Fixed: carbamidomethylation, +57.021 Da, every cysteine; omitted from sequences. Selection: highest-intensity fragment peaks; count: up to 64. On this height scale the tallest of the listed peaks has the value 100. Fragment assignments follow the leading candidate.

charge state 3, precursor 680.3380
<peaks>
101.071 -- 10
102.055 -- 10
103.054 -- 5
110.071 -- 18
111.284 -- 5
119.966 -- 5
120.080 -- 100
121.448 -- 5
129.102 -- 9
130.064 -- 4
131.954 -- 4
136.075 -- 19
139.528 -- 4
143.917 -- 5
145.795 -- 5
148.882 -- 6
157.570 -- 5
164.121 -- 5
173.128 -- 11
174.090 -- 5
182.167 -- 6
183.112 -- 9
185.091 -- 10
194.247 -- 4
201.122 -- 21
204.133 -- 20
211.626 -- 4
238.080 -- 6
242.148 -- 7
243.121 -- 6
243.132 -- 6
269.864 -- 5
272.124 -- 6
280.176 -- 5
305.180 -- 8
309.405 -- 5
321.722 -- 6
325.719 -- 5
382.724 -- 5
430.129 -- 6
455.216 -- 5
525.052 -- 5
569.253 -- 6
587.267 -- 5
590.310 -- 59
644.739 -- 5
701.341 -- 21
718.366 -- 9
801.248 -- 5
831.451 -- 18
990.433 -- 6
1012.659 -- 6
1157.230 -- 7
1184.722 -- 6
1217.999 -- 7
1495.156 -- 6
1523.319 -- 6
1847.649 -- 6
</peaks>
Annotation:
m/z 204.133: y2
m/z 305.180: y3
m/z 590.310: y6
m/z 718.366: y7
m/z 831.451: y8
m/z 201.122: b2
m/z 990.433: b9
m/z 129.102: y1-H2O
m/z 701.341: y7-NH3
m/z 183.112: b2-H2O
m/z 173.128: a2
m/z 185.091: internal PS
m/z 242.148: internal IQ
m/z 243.132: internal EL
m/z 101.071: immonium Q
m/z 102.055: immonium E
m/z 120.080: immonium F
ID: VTTMDAELEFAIQPSTTGK - very likely, 90%
Formula: C88H143N21O32S | Calculated monoisotopic mass: 2037.9929 Da | Precursor mass error: -0.3 ppm | Share of listed intensity explained: 58% | Bonds covered: 7 of 18 | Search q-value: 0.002 | From protein: Moesin/ezrin/radixin homolog 1 (Bma-erm-1, A0A0K0J3J0) | Residues: 10-28 | Taxon: Brugia malayi

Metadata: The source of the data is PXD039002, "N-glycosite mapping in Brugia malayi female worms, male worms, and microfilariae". Species of origin: Brugia malayi. Conditions of this sample: material: whole worms; time: adult female; treatment: PNGase F deglycosylation in 18O water; extract: total tryptic peptides (no enrichment). Proteins were cut into peptides with trypsin. Instrument = Q Exactive; fragmentation = HCD.